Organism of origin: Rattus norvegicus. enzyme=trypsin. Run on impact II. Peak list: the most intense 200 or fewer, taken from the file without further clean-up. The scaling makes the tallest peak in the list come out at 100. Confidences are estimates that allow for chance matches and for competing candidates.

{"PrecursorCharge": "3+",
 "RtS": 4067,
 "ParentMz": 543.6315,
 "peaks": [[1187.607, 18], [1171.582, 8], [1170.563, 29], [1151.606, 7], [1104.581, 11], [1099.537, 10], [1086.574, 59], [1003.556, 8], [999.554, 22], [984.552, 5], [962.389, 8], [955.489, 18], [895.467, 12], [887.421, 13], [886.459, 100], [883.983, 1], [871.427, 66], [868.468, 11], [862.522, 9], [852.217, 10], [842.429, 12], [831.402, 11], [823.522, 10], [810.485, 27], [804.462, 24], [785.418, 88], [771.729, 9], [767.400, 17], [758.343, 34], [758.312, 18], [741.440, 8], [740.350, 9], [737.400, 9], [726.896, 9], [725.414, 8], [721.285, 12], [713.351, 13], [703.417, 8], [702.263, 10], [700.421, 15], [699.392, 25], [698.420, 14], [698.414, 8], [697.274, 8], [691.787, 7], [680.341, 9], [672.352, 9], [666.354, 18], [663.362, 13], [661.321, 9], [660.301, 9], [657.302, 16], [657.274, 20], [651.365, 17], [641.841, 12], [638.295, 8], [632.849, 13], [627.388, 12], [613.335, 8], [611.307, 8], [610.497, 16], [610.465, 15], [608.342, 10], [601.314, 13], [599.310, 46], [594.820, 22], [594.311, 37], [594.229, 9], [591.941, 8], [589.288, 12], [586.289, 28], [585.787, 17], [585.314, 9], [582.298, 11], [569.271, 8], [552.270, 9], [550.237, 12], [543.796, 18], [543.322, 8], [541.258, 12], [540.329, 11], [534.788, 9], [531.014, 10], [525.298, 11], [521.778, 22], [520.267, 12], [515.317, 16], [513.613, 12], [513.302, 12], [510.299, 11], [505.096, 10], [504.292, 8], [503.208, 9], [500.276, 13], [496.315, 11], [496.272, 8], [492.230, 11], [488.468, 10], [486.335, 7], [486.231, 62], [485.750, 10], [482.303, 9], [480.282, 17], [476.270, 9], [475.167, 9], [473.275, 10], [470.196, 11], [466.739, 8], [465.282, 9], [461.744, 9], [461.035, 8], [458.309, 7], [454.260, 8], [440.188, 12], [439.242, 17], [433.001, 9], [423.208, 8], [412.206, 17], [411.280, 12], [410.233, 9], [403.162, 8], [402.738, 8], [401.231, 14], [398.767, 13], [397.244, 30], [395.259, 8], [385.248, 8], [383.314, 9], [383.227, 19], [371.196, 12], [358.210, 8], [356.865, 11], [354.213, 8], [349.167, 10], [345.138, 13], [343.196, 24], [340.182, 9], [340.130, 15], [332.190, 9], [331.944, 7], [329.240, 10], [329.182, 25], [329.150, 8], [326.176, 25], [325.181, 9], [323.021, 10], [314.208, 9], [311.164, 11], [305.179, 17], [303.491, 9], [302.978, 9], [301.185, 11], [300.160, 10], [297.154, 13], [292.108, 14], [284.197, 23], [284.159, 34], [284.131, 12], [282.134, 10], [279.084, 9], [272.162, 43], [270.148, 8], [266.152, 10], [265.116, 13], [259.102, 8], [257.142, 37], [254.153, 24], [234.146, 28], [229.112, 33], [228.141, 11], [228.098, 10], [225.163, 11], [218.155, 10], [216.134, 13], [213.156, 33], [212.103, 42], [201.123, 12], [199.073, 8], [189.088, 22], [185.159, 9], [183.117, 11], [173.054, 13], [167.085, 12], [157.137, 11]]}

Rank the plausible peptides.
GTAVLTSLTSVLHDSK
Confidence: high

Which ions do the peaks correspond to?
y2 234.146 | y3 349.167 | y4 486.231 | y5 599.310 | y5^2+ 300.160 | y7 785.418 | y8 886.459 | y9 999.554 | y9^2+ 500.276 | y10 1086.574 | y11 1187.607 | y11^2+ 594.311 | b4 329.182 | y2-H2O 216.134 | y5-NH3 582.298 | y7-H2O 767.400 | y8-H2O 868.468 | y10-H2O^2+ 534.788 | y11-H2O^2+ 585.314 | y12-H2O^2+ 641.841 | y14-H2O^2+ 726.896 | b3-H2O 212.103 | b6-H2O 525.298 | b8-H2O 725.414 | a4 301.185 | int(TAV) 272.162 | int(AVL) 284.197 | int(VLT) 314.208

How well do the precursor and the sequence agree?
From the calculated m/z, 543.6333, an error of -3.3 ppm follows.

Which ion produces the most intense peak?
The ion y8 accounts for m/z 886.459: the last 8 residues (TSVLHDSK), charge 1+.